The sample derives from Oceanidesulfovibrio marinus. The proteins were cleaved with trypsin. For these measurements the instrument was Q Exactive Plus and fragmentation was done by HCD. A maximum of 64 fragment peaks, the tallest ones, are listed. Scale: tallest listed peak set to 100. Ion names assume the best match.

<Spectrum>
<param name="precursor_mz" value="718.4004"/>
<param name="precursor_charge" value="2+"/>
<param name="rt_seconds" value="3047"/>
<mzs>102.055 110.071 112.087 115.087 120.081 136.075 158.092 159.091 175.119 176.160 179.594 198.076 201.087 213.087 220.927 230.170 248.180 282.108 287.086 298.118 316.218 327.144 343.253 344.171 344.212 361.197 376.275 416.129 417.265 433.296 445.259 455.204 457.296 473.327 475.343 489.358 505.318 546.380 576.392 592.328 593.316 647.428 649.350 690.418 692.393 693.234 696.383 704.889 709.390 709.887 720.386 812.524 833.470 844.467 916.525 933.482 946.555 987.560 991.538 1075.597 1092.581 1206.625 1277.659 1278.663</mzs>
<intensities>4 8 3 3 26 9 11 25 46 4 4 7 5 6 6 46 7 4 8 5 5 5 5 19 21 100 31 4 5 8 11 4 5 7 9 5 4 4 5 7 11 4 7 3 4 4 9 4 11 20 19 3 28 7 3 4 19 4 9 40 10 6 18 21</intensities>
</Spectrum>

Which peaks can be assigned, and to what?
[(175.119, "y1"), (361.197, "y2"), (844.467, "y7"), (991.538, "y8"), (1092.581, "y9"), (344.212, "b1"), (445.259, "b2"), (592.328, "b3"), (649.350, "b4"), (720.386, "b5"), (833.470, "b6"), (946.555, "b7"), (1075.597, "b8"), (158.092, "y1-17"), (344.171, "y2-17"), (316.218, "a1"), (417.265, "a2"), (692.393, "a5"), (709.390, "precursor-18^2"), (709.887, "precursor-17^2"), (102.055, "Imm-E"), (112.087, "Imm-R-17"), (120.081, "Imm-F"), (159.091, "Imm-W"), (230.170, "intact tag")]

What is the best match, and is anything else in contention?
(tmt)-NTFGALLEWR
ID confidence: confident

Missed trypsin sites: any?
None were missed.

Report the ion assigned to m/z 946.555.
At m/z 946.555: b7, corresponding to the first 7 residues (NTFGALL), charge 1+.